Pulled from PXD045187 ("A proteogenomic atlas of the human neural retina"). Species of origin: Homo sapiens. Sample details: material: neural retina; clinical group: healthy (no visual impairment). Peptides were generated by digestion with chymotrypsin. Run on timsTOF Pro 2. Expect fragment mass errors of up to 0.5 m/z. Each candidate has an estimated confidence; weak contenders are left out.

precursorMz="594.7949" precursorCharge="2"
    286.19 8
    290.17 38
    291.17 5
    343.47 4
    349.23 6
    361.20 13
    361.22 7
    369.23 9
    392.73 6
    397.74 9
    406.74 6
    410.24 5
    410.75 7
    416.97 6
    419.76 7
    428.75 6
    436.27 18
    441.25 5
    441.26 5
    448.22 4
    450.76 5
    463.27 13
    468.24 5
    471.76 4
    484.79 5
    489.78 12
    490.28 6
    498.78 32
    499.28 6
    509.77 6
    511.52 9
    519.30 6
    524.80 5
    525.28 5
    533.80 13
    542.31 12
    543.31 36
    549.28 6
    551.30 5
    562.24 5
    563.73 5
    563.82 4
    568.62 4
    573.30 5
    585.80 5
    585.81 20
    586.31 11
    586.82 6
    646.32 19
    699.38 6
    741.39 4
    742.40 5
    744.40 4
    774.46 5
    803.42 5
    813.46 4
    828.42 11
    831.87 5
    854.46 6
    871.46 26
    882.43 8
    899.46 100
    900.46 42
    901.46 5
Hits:
#1 REEKPTSAPSS, near certain
Formula: C48H81N15O20
Calculated mass: 1187.5782 Da
Neutral mass: 1187.575 Da
Specificity: one end was not made by the enzyme
Annotated peaks: 286.19 [b2] | 290.17 [y3] | 361.20 [y4] | 448.22 [y5] | 498.78 [b9++] | 525.28 [b4-H2O] | 542.31 [b10++] | 543.31 [b4] | 549.28 [y6] | 585.81 [precursor-H2O++] | 646.32 [y7] | 741.39 [b6] | 774.46 [y8] | 828.42 [b7] | 871.46 [a8] | 882.43 [b8-NH3] | 899.46 [b8] | 900.46 [b8 iso1]